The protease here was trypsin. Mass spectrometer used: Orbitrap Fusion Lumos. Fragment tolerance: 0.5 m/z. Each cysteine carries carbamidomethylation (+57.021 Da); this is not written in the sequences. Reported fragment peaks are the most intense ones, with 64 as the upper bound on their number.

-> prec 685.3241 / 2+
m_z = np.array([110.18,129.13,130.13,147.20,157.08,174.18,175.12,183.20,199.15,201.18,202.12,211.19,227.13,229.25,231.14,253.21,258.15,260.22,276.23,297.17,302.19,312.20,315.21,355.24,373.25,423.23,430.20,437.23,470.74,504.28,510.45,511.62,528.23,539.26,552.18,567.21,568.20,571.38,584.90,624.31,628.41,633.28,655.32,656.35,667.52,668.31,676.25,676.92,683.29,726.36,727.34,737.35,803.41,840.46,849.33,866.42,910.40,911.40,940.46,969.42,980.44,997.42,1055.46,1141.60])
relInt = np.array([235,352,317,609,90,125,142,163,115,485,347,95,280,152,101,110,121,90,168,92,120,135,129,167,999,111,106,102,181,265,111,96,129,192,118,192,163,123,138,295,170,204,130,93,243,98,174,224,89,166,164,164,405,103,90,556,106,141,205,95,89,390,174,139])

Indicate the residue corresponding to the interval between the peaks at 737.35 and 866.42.
The step is 129.07; glutamate (E) has residue mass 129.04 and matches it.

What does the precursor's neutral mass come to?
1368.634 Da, where the mass equals 2 times (m/z − 1.00728).

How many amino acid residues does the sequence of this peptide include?
Length: 12 residues.

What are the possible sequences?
{"NSLDHGIEMPEK": "almost certain"}

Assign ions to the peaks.
imm H	110.18
y1-H2O	129.13
y1	147.20
a2	174.18
y2-H2O	258.15
y2	276.23
b3-H2O	297.17
b3	315.21
y3-H2O	355.24
y3	373.25
b4	430.20
y8^2	470.74
y4	504.28
y9^2	528.23
a5	539.26
b5	567.21
y10^2	584.90
b6	624.31
y11^2	628.41
y5	633.28
p-H2O^2	676.25
b7	737.35
y7	803.41
b8-NH3	849.33
b8	866.42
y8	940.46
a9	969.42
b9-NH3	980.44
b9	997.42
y9	1055.46

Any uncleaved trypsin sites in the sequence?
It has none.

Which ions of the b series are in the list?
b3, b4, b5, b6, b7, b8 and b9.